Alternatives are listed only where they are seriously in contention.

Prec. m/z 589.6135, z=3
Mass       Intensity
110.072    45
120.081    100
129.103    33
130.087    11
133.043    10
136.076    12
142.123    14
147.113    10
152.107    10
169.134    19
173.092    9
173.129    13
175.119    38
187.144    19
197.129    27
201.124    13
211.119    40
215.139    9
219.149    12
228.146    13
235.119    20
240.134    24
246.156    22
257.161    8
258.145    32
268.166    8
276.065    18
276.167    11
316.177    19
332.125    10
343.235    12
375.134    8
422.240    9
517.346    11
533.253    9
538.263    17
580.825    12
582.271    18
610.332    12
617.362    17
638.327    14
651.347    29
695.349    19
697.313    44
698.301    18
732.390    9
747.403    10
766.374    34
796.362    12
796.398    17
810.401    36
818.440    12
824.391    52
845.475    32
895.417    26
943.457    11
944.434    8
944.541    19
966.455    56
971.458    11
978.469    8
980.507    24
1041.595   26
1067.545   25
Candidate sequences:
* ARPPSEGEFVDC[Carbamidomethyl]FQK (99%)
Modified residues: carbamidomethylation on C12; Molecular formula: C77H115N21O25S; Calculated monoisotopic mass: 1765.8094 Da; Precursor mass error: +5.3 ppm; Explained intensity: 33%; Protein match: Epidermal growth factor receptor kinase substrate 8-like protein 2 (Eps8l2, Q99K30); Position in protein: 309-323; Species: Mus musculus; Observed mass: 1765.819 Da
Fragment assignments: 120.08 imm. F, 824.39 b8, 211.12 b2-NH3, 129.10 y1-H2O, 258.15 y2-NH3, 695.35 b7, 582.27 y4, 796.40 a8, 638.33 b6, 228.15 b2, 610.33 a6, 796.36 y6, 971.46 b9, 130.09 y1-NH3, 133.04 imm. C(cam), 147.11 y1, 422.24 y3, 375.13 int VDC[Carbamidomethyl], 257.16 y2-H2O

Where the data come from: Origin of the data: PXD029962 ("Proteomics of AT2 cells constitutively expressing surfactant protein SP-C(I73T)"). Species sampled: Mus musculus. Conditions of this sample: strain: C57BL/6J; material: isolated lung alveolar type 2 cells; genotype: Sftpc I73T knock-in (I73T/CreERT). Digest: trypsin. Recorded with HCD fragmentation (instrument: Q Exactive HF).